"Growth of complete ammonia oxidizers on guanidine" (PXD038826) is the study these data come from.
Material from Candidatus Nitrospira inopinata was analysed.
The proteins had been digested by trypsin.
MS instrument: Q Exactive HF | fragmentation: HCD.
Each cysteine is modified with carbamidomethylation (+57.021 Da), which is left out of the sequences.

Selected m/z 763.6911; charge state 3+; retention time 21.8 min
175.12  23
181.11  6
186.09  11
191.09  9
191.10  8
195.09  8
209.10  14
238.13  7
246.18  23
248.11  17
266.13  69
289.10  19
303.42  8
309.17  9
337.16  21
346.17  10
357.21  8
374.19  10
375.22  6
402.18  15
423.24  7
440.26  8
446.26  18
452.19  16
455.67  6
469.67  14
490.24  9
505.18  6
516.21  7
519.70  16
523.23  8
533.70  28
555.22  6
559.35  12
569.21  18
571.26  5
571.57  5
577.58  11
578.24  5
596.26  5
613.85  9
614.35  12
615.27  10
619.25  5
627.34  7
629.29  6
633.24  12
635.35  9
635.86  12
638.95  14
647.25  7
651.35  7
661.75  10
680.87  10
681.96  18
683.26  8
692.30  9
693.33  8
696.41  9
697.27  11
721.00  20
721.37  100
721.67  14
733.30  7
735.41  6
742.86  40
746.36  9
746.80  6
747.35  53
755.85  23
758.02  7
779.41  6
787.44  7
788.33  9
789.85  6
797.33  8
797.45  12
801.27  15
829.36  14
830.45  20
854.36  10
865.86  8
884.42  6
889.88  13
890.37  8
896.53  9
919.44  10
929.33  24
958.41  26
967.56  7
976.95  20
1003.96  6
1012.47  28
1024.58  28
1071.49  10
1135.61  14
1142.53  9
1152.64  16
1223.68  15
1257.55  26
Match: AGHADACMDHAQGAVTHLAEVK (prob. 99%)
Mods: only the fixed ones; Monoisotopic mass: 2288.0426 Da; Mass error: +3.9 ppm; Share of listed intensity explained: 42%; Cleavages seen: 18 of 21; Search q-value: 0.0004; Measured neutral mass: 2288.051 Da
Assignments:
y2+ +VK	246.18
y3+ +E	375.22
y4+ +A	446.26
y5+ +L	559.35
y6+ +H	696.41
y7+ +T	797.45
y8+ +V	896.53
y9+ +A	967.56
y10+ +G	1024.58
y11+ +Q	1152.64
y12+ +A	1223.68
y13++ +H	680.87
y17++	919.44
y18++ +D	976.95
y19++ +A	1012.47
y20+++ +H	721.00
b3+ +AGH	266.13
b4+ +A	337.16
b5+ +D	452.19
b6+ +A	523.23
b7+ +C	683.26
b9+ +MD	929.33
b10++ +H	533.70
b11++ +A	569.21
b12++ +Q	633.24
b13++ +G	661.75
b14++ +A	697.27
b15++ +V	746.80
b16++ +T	797.33
b17++ +H	865.86
y3-H2O+	357.21
y11-NH3+	1135.61
y19-NH3++	1003.96
b3-H2O+	248.11
b16-H2O++	788.33
a3+	238.13
a4+	309.17
precursor-NH3+++	758.02
internal THLA	423.24